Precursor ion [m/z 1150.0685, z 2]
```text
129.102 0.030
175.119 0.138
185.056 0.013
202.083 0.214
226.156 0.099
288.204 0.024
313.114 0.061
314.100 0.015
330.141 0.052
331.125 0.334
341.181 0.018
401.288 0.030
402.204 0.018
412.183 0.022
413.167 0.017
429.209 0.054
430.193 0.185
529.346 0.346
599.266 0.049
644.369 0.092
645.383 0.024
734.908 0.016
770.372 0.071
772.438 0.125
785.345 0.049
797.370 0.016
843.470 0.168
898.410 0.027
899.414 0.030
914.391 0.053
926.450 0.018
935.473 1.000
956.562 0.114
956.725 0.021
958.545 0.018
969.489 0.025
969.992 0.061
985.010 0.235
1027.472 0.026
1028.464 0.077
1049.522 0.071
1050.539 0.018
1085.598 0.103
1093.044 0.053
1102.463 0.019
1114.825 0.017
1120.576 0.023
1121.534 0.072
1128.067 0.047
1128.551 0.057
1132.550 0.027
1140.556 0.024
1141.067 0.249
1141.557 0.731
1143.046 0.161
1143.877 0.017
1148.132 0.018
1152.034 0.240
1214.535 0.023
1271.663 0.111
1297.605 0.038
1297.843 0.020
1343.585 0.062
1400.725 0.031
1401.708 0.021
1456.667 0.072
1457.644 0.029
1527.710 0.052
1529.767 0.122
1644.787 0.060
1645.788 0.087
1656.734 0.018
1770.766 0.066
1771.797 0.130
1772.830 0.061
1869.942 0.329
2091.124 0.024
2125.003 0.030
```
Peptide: NSQ(+0.98)VPKDEEWELAQDQLIR
Confidence: secure, 99%
Mods: deamidation on Q3 | Elemental formula: C99H155N27O36 | Calculated mass: 2298.1128 Da | Share of listed intensity explained: 79% | Bonds covered: 17 of 18 | Organism: Homo sapiens | Stretches of unproven order: P5-K6
Assignments:
y1	175.119
y2	288.204
y3	401.288
y4	529.346
y5	644.369
y6	772.438
y7	843.470
y8	956.562
y9	1085.598
y10	1271.663
y11	1400.725
y12	1529.767
y13	1644.787
y15	1869.942
y15++	935.473
y16++	985.010
y17++	1049.522
y18++	1093.044
b2	202.083
b3	331.125
b4	430.193
b7	770.372
b8	899.414
b9	1028.464
b10	1214.535
b11	1343.585
b12	1456.667
b13	1527.710
b15	1770.766
b18	2125.003
b2-NH3	185.056
b3-H2O	313.114
b3-NH3	314.100
b4-H2O	412.183
b4-NH3	413.167
b10-NH3++	599.266
precursor-H2O++	1141.067
precursor-NH3++	1141.557
PK internal	226.156
PKD internal	341.181
PKDEEW internal	785.345
y13 iso1	1645.788

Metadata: Material from Homo sapiens was analysed. Protein digestion was performed with trypsin. Note that fragmentation was by HCD.